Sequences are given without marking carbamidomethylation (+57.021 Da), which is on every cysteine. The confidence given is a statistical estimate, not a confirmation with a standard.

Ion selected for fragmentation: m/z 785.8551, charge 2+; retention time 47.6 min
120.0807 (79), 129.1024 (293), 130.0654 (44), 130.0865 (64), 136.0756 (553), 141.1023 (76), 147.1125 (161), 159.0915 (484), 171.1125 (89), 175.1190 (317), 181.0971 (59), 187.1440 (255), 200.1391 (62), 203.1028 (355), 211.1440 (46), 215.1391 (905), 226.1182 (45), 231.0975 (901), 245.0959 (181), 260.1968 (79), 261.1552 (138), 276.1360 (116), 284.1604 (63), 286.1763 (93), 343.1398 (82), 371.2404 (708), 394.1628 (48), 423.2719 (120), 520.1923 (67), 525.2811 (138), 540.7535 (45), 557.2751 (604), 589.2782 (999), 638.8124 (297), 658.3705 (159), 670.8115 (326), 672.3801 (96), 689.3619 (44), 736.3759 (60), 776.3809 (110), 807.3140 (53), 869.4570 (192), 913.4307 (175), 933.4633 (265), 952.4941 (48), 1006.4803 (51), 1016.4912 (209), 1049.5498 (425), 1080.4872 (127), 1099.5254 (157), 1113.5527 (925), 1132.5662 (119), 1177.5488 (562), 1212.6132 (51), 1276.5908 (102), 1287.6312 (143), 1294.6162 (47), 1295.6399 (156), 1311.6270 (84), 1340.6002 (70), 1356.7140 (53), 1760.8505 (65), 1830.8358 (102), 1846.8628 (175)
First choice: TEYPM[Oxidation]M[Oxidation]QTWPVR
Certainty: 0.99
Modifications: oxidation on M5 and oxidation on M6 | Molecular formula: C69H103N17O21S2 | Precursor error: +0.0 ppm | Share of listed intensity explained: 60% | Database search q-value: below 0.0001 | Protein match: V-type proton ATPase catalytic subunit A (SMACR_07533, A0A8S8ZUJ3) | Protein positions: 420-431 | Precursor neutral mass: 1569.696 Da
Labelled peaks: 175.1190 (y1); 371.2404 (y3); 658.3705 (y5); 933.4633 (y7); 1080.4872 (y8); 540.7535 (y8^2); 1177.5488 (y9); 589.2782 (y9^2); 1340.6002 (y10); 670.8115 (y10^2); 231.0975 (b2); 394.1628 (b3); 869.4570 (y7-CH4SO); 1113.5527 (y9-CH4SO); 557.2751 (y9-CH4SO^2); 638.8124 (y10-CH4SO^2); 203.1028 (a2); 245.0959 (int(PM[Oxidation])); 520.1923 (int(PM[Oxidation]M[Oxidation]Q)); 807.3140 (int(PM[Oxidation]M[Oxidation]QTW)); 136.0756 (imm(Y)); 159.0915 (imm(W))

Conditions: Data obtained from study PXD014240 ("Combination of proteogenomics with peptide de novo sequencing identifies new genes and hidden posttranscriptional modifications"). Organism of origin: Sordaria macrospora. Recorded for this sample: strain: R19027 (wild type); genotype: wild type; genome: PRJNA391581; material: mycelium; time: 7 days; medium: BMM liquid medium; method: trypsin digestion, pH 8. Proteins were subjected to digestion with trypsin.